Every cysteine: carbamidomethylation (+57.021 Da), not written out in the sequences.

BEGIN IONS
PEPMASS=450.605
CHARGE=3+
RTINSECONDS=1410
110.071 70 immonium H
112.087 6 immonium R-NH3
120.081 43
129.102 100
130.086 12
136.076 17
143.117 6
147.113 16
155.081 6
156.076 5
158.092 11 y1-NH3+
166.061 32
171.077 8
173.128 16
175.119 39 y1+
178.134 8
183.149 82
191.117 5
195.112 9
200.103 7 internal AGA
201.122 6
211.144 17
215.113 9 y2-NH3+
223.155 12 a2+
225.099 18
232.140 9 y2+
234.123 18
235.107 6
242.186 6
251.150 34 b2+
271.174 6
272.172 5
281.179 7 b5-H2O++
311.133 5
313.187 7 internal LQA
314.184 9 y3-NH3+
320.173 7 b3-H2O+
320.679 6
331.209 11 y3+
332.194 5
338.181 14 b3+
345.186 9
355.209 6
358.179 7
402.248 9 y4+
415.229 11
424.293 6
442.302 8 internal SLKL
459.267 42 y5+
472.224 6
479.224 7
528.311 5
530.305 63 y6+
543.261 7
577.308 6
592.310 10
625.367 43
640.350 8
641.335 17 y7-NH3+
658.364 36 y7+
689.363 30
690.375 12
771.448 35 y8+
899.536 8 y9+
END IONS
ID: IHSLKLQAGAVGR
P(correct): 99%
Bond coverage: 11 of 12 | Neutral mass: 1348.793 Da | Order not fixed by the main ion series: I1-H2

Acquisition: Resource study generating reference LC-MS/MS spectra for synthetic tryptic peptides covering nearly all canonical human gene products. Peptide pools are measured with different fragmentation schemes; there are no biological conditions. The sample: run type: standard. These are HCD spectra. The sample consists of synthetic peptides.